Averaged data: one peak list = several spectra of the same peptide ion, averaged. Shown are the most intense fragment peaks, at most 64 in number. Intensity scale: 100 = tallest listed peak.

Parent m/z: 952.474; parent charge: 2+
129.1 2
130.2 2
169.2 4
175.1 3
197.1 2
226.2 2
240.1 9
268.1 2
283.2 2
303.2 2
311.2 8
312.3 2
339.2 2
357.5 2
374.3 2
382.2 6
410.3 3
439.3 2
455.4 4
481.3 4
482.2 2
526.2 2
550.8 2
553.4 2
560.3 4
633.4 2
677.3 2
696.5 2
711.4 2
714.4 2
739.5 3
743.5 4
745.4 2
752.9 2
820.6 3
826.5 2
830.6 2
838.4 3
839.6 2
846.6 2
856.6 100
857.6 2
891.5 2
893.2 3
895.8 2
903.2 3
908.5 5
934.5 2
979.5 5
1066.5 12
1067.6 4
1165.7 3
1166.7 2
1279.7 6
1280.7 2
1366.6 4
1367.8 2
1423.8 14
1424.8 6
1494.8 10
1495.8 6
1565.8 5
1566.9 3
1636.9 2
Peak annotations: 175.1 y1, 303.2 y2, 374.3 y3, 560.3 y4, 745.4 y6, 1066.5 y9, 1165.7 y10, 1279.7 y11, 1366.6 y12, 1423.8 y13, 1494.8 y14, 1565.8 y15, 903.2 y18(2+), 197.1 b2, 268.1 b3, 339.2 b4, 410.3 b5, 481.3 b6, 739.5 b9, 838.4 b10, 820.6 b10-H2O, 169.2 a2, 240.1 a3, 311.2 a4, 382.2 a5, 1067.6 y9 iso1, 1166.7 y10 iso1, 1280.7 y11 iso1, 1367.8 y12 iso1, 1424.8 y13 iso1, 1495.8 y14 iso1, 1566.9 y15 iso1
Peptide candidates:
- VPAAAAGSNVSAYNAWAQR, 99%
PTMs: none | Calculated mass: 1902.9337 Da | Matched intensity: 46% | Stretches of unproven order: S11-Y13, N14-A15

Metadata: In terms of species, the sample is from Zea mays. Ion dissociation was performed by HCD. The fragment scans are low resolution (about ±0.5 m/z).